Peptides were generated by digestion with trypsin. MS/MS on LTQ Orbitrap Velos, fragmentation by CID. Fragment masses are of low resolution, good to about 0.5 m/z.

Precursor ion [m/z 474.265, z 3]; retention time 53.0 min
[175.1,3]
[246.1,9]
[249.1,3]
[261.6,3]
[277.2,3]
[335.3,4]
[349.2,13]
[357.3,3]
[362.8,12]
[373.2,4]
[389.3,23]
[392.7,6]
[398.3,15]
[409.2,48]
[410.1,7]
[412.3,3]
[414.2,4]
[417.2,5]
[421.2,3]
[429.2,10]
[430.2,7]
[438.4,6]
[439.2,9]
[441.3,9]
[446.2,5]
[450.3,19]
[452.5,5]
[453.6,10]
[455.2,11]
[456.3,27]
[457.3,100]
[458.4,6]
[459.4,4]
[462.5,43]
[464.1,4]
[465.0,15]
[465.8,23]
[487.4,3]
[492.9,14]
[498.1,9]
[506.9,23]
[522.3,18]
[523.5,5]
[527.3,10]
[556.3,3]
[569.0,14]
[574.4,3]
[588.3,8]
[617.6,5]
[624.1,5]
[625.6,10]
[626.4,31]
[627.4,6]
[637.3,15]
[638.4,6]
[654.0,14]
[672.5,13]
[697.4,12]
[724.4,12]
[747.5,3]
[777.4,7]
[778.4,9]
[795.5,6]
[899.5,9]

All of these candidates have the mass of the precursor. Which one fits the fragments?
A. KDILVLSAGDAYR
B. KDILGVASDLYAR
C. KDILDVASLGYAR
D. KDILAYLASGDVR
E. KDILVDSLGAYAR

Choice B, KDILGVASDLYAR.

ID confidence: very strong, 99%
Annotated peaks: 175.1 (y1), 246.1 (y2), 349.2 (b7^2), 357.3 (b3), 362.8 (y6^2), 389.3 (y7-18^2), 392.7 (b8^2), 398.3 (y7^2), 409.2 (y3), 410.1 (y3 13C), 441.3 (b9-18^2), 450.3 (b9^2), 506.9 (b10^2), 522.3 (y4), 527.3 (b5), 588.3 (b11^2), 624.1 (b12^2), 626.4 (b6), 627.4 (b6 13C), 637.3 (y5), 638.4 (y5 13C), 697.4 (b7), 724.4 (y6), 777.4 (y7-18), 778.4 (y7-17), 795.5 (y7), 899.5 (b9)